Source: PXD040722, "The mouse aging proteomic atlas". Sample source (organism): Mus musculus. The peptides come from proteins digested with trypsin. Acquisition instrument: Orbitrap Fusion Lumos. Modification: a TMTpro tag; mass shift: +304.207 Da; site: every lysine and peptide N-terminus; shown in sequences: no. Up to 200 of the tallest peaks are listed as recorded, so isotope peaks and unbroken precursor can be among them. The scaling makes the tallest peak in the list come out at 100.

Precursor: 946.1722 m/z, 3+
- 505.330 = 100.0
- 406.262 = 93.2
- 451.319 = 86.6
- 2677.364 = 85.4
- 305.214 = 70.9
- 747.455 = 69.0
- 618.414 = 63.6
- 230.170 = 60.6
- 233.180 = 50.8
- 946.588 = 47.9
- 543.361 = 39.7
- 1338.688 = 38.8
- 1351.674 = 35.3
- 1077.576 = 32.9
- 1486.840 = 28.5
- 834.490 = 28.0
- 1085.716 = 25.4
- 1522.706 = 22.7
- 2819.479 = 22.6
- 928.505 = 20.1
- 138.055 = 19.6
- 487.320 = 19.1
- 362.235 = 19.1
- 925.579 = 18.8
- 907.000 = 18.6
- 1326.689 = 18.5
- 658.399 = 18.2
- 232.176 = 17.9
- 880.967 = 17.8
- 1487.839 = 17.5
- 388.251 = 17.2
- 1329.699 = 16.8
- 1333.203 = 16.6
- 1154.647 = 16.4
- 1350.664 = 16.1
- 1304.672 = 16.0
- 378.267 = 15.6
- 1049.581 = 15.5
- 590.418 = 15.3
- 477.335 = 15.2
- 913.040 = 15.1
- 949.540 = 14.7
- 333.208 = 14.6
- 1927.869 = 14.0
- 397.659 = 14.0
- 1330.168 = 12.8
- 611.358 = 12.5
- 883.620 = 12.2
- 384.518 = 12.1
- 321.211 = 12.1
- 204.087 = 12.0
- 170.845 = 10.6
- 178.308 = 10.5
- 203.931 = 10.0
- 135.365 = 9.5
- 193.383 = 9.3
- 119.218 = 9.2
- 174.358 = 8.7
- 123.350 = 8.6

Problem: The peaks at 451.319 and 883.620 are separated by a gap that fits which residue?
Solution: Measured gap 432.301 versus residue mass 432.302: a match to lysine (K) with a TMTpro tag.

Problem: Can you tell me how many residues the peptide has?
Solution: The peptide is 19 residues long.

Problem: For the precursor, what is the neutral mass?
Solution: Subtract 1.00728 from the m/z and multiply the result by 3: 2835.495 Da.

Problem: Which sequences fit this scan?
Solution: {"TVLESGGETGDGDNDTTKK": "very high, 99%"}

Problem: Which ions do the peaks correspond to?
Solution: 451.319 (y(1)) | 883.620 (y(2)) | 1085.716 (y(4)) | 543.361 (y(4)^2) | 1486.840 (y(8)) | 406.262 (b(1)) | 505.330 (b(2)) | 618.414 (b(3)) | 747.455 (b(4)) | 834.490 (b(5)) | 1077.576 (b(8)) | 1350.664 (b(11)) | 1522.706 (b(13)) | 487.320 (b(2)-18) | 378.267 (a(1)) | 477.335 (a(2)) | 590.418 (a(3)) | 1049.581 (a(8)) | 305.214 (cleaved tag) | 1487.839 (y(8) 13C)

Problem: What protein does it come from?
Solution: H/ACA ribonucleoprotein complex subunit DKC1 (Dkc1, Q9ESX5), residues 477 to 495.